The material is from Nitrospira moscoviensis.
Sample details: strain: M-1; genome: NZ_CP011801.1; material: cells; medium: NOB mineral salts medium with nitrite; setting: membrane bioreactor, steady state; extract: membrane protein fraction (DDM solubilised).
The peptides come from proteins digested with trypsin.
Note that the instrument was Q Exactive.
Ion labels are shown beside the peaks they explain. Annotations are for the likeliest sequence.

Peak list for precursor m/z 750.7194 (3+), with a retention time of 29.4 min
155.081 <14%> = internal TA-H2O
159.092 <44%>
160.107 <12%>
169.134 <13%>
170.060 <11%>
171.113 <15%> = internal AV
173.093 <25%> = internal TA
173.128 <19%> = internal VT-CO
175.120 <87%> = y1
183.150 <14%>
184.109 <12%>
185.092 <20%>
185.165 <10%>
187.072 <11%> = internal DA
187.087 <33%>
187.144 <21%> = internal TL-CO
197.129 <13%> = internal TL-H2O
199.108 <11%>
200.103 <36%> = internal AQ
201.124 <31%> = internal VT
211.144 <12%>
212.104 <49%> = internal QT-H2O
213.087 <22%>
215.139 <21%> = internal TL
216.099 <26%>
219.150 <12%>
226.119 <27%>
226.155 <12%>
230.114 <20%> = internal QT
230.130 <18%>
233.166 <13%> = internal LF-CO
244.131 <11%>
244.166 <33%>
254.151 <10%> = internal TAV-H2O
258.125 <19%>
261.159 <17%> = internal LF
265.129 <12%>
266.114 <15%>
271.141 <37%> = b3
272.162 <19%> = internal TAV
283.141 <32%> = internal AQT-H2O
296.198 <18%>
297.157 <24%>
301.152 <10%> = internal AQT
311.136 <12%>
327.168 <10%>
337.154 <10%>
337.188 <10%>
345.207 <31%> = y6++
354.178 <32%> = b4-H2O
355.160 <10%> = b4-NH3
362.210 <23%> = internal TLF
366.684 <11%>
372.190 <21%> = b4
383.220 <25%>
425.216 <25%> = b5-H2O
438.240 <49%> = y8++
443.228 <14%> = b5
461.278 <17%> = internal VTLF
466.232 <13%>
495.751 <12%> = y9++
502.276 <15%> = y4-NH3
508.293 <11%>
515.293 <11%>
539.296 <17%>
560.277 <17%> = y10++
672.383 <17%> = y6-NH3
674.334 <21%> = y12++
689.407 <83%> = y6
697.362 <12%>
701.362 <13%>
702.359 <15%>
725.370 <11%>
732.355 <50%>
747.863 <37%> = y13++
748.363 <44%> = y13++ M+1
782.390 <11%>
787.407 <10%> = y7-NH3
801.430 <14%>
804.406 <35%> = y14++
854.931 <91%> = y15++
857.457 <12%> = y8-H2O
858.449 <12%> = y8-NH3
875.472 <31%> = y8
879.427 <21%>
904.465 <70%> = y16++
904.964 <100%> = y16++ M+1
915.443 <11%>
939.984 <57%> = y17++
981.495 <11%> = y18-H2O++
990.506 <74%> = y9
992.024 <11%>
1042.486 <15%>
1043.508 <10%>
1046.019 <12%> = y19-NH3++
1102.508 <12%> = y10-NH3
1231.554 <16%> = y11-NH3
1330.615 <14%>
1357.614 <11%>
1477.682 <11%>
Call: AAQTAVTLFVEEDADAVSTRR
Confidence: firm, 99%
Elemental formula: C95H156N28O35; Calculated monoisotopic mass: 2249.1288 Da; Precursor mass error: +3.4 ppm; Backbone bonds with an ion: 12 of 20; Measured neutral mass: 2249.136 Da; Residues whose order the peaks leave open: A1-Q3, V10-E11, A14-D15, A16-R20